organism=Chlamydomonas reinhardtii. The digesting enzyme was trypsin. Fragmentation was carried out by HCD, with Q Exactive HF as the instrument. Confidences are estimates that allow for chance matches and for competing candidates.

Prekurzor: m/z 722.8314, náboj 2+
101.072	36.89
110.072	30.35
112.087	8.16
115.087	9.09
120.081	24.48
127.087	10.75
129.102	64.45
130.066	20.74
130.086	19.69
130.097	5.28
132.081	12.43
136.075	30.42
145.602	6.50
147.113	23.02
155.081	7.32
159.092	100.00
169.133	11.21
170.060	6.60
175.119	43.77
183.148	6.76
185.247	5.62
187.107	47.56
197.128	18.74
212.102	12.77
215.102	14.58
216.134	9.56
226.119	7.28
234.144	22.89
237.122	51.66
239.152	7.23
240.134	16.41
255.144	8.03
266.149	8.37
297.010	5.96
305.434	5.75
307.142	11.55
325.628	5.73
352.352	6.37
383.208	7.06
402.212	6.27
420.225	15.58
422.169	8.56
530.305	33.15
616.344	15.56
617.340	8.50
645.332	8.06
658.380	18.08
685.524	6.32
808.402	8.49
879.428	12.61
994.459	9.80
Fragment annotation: 112.087 -> imm R-NH3, 136.075 -> imm Y, 159.092 -> imm W, 175.119 -> y1, 237.122 -> a2, 530.305 -> y5, 645.332 -> y6, 808.402 -> y7, 879.428 -> y8, 994.459 -> y9
Sequence: TYWDAYDGNAIR
P(correct): 99%
Modified residues: none
Molecular formula: C65H89N17O21
Error: +4.4 ppm
Cleavages seen: 6 of 11
Observed mass: 1443.648 Da